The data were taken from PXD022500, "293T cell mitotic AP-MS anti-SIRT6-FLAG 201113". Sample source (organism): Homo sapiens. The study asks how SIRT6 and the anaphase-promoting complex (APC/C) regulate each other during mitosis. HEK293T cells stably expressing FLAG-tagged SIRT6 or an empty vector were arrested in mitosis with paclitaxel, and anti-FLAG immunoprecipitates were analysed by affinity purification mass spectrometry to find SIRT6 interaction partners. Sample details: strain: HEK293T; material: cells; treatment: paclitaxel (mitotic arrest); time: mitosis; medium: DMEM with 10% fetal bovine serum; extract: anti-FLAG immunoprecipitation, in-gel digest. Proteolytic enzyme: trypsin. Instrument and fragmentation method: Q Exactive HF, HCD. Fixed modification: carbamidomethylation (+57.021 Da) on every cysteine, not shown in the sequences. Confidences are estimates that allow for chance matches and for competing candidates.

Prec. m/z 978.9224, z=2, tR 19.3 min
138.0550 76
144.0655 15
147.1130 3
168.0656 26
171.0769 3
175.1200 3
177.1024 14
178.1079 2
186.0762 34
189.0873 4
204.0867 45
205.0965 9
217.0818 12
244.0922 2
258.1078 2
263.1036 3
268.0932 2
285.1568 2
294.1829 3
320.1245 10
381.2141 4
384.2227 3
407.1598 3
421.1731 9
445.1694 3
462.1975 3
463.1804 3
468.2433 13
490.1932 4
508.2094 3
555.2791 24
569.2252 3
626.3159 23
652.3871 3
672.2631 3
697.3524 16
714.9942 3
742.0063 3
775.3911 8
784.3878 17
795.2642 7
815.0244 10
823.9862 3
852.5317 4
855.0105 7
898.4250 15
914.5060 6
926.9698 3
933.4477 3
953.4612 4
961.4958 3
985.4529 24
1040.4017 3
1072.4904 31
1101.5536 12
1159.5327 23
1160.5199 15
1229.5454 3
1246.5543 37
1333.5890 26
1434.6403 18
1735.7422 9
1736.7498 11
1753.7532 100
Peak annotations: y1 +K (147.1130); y2 +F (294.1829); y3 +S (381.2141); y4 +S (468.2433); y5 +S (555.2791); y6 +A (626.3159); y7 +A (697.3524); y8 +S (784.3878); y9 +N (898.4250); y10 +S (985.4529); y11 +S (1072.4904); y12 +S (1159.5327); y13 +S (1246.5543); y14 +S (1333.5890); y15 +T (1434.6403); b2 +GF (205.0965); b3 +D (320.1245); b4 +T (421.1731); b5 +S (508.2094); y13-NH3 (1229.5454); b5-H2O (490.1932); a2 (177.1024); HexNAc fragment (138.0550); HexNAc fragment (144.0655); HexNAc-2H2O (168.0656); HexNAc-H2O (186.0762); HexNAc (204.0867); Y0 (1753.7532); internal TS-H2O (171.0769); internal TS (189.0873); internal DT (217.0818); internal FD (263.1036); a2+i (178.1079)
Top hit: GFDTSSSSSNSAASSSFK and O-linked sugar of composition HexNAc1 (+203.079 Da), position not fixed by the fragments [0.90]